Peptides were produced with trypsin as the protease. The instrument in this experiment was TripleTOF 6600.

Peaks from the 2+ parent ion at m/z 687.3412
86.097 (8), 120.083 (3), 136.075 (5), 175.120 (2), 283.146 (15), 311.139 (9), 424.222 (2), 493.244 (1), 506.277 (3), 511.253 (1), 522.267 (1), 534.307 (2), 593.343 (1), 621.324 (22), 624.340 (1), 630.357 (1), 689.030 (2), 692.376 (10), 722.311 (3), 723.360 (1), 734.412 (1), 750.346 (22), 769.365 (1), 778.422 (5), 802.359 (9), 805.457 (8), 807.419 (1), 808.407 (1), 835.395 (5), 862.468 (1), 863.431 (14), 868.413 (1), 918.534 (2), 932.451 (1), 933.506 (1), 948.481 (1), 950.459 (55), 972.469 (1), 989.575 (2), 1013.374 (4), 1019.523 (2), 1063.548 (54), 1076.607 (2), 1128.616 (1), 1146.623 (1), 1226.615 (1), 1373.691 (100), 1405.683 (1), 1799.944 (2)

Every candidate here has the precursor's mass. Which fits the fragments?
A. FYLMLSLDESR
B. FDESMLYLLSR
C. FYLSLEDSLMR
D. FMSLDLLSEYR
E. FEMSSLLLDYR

FYLSLEDSLMR, candidate C. The b and y ion matches total 6 for A, 2 for B, 12 for C, 2 for D and 3 for E.

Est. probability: 0.99
Marked peaks:
- y8, 950.459
- y9, 1063.548
- y6, 750.346
- a2, 283.146
- y7, 863.431
- b2, 311.139
- imm(L/I), 86.097
- imm(Y), 136.075
- y4, 506.277
- imm(F), 120.083
- b3, 424.222
- y1, 175.120
- b4-H2O, 493.244
- b4, 511.253
- y10, 1226.615
- b7, 868.413
- b5, 624.340
- y8-H2O, 932.451
Probably co-isolated: GVHPSDELLALPADFHLDSEHALAVPGC[+57.0215]QGQR/5 at m/z 688.14, with b7 722.311, y7 802.359, b8 835.395, b9 948.481, y9 972.469, b10 1019.523